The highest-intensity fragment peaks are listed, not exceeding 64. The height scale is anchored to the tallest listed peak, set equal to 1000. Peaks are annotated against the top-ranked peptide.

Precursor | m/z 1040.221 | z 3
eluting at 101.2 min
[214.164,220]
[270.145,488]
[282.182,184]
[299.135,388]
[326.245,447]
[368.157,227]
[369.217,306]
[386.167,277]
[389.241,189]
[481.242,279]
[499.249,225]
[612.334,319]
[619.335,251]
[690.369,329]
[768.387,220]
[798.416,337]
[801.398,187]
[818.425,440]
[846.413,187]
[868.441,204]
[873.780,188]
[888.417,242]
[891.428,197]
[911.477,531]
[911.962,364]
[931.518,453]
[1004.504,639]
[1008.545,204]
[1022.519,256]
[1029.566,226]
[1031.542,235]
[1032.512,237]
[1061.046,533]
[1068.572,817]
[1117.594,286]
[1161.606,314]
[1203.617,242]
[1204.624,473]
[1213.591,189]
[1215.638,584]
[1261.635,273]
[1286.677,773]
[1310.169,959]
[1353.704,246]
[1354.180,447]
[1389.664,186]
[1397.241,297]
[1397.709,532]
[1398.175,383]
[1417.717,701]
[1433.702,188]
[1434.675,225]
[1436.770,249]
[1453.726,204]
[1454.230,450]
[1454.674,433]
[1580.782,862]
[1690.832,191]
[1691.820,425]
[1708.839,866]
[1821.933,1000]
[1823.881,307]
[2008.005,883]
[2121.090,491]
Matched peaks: [(389.24, "y3 +IEK"), (619.34, "y5 +TE"), (690.37, "y6 +A"), (818.43, "y7 +Q"), (931.52, "y8 +L"), (1068.57, "y9 +H"), (1215.64, "y10 +F"), (1286.68, "y11 +A"), (1417.72, "y12 +M"), (1580.78, "y13 +Y"), (1708.84, "y14 +Q"), (1821.93, "y15 +L"), (2008.01, "y16 +W"), (1004.50, "y16++"), (2121.09, "y17 +L"), (1061.05, "y17++"), (1117.59, "y18++ +I"), (1204.62, "y20++ +SS"), (1261.64, "y21++ +N"), (1310.17, "y22++ +P"), (326.25, "b3 +LVL"), (801.40, "y7-NH3"), (1690.83, "y14-H2O"), (1691.82, "y14-NH3"), (846.41, "y14-NH3++"), (868.44, "b9-NH3"), (299.14, "int SPN"), (386.17, "int SSPN"), (499.25, "int PNSSI"), (612.33, "int PNSSIL")]
Best hit: LVLSSPNSSILWLQYMAFHLQATEIEK
Assignment confidence: 99%
Cleavages seen: 19 of 26 | Source protein: Protein RRP5 homolog (PDCD11, Q14690) | Location: 1611-1637 | Species: Homo sapiens | Observed mass: 3117.641 Da

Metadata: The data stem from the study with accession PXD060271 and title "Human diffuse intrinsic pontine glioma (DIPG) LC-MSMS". The sample under study is from Homo sapiens. The peptides come from proteins digested with trypsin. Acquisition details: instrument Q Exactive HF, fragmentation HCD.